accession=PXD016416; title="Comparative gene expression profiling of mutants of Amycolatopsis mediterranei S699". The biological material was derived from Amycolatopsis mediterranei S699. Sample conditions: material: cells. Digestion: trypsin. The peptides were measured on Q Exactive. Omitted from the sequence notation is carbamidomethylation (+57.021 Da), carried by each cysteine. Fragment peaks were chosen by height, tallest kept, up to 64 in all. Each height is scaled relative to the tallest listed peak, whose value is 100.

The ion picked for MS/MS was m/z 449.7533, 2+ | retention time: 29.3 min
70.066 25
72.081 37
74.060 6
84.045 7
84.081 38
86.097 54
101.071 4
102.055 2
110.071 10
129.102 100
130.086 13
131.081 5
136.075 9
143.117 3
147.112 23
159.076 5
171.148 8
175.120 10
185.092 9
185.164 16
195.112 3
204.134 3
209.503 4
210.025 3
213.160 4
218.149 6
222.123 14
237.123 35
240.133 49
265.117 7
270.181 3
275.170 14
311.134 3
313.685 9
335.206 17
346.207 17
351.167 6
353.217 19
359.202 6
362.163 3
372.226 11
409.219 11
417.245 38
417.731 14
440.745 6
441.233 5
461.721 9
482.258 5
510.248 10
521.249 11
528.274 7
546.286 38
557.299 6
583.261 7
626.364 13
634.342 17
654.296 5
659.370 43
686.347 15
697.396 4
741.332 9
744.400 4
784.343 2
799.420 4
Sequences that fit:
* VLEANPGAK (confidence 99%)
Intensity explained: 44% | Bonds covered: 7 of 8 | Protein: Beta-lactamase-like protein (RAM_46450, A0A9R0P7S2) | Measured neutral mass: 897.492 Da | Residues whose order the peaks leave open: A4-N5
Peak identities:
70.066 25 imm(P)
72.081 37 imm(V)
74.060 6 ?
84.045 7 imm(E-H2O)
84.081 38 imm(K-NH3)
86.097 54 imm(L/I)
101.071 4 ?
102.055 2 imm(E)
110.071 10 ?
129.102 100 y1-H2O
130.086 13 y1-NH3
131.081 5 ?
136.075 9 ?
143.117 3 ?
147.112 23 y1
159.076 5 ?
171.148 8 ?
175.120 10 ?
185.092 9 ?
185.164 16 a2
195.112 3 ?
204.134 3 ?
209.503 4 ?
210.025 3 ?
213.160 4 b2
218.149 6 y2
222.123 14 ?
237.123 35 ?
240.133 49 ?
265.117 7 ?
270.181 3 ?
275.170 14 y3
311.134 3 ?
313.685 9 ?
335.206 17 ?
346.207 17 ?
351.167 6 ?
353.217 19 ?
359.202 6 ?
362.163 3 ?
372.226 11 y4
409.219 11 ?
417.245 38 ?
417.731 14 ?
440.745 6 precursor-H2O++
441.233 5 precursor-NH3++
461.721 9 ?
482.258 5 ?
510.248 10 b5-NH3
521.249 11 ?
528.274 7 ?
546.286 38 ?
557.299 6 y6
583.261 7 ?
626.364 13 ?
634.342 17 ?
654.296 5 ?
659.370 43 ?
686.347 15 y7
697.396 4 ?
741.332 9 ?
744.400 4 ?
784.343 2 ?
799.420 4 y8